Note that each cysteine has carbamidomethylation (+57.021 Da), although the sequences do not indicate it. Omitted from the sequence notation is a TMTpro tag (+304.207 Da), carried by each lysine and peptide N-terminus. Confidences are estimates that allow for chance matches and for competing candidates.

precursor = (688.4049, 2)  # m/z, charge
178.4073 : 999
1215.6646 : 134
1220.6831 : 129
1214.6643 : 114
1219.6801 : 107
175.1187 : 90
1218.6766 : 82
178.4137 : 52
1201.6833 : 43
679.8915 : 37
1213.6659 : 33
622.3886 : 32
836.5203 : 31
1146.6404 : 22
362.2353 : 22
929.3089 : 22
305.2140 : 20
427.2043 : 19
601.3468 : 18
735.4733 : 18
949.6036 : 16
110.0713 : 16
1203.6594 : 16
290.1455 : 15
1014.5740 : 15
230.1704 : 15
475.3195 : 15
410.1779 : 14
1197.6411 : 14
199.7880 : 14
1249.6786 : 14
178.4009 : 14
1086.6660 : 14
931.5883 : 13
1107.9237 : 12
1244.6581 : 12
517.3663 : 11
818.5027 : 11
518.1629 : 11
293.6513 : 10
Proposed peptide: GLFITIHDR
Assignment confidence: 99%
Modifications: only the fixed ones
Elemental formula: C57[13C]7H103N15[15N]2O16
Theoretical neutral mass: 1374.7944 Da
Error: +0.6 ppm
Intensity explained: 20%
Bonds covered: 8 of 8
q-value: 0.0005
Source protein: NADP-dependent malic enzyme (ME1, P48163)
Protein's organism: Homo sapiens
Measured neutral mass: 1374.795 Da
Residues whose order the peaks leave open: none
Labelled peaks: 175.1187 -> y1, 290.1455 -> y2, 427.2043 -> y3, 1014.5740 -> y8, 362.2353 -> b1, 475.3195 -> b2, 622.3886 -> b3, 735.4733 -> b4, 836.5203 -> b5, 949.6036 -> b6, 1086.6660 -> b7, 1201.6833 -> b8, 601.3468 -> b8++, 410.1779 -> y3-NH3, 818.5027 -> b5-H2O, 931.5883 -> b6-H2O, 679.8915 -> p-NH3++, 110.0713 -> H immonium, 305.2140 -> whole tag

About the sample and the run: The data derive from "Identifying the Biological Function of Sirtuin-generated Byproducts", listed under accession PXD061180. Organism(s): Homo sapiens. Experimental condition: strain: HCT116; material: cell lysate; extract: soluble fraction after 48-58 °C heat gradient; multiplexed treatments: water control, O-acetyl-ADP-ribose, ADP-ribose, nicotinamide, NAD, AMP (1 mM each). Protein cleavage by trypsin. MS/MS on Orbitrap Fusion Lumos, fragmentation by HCD.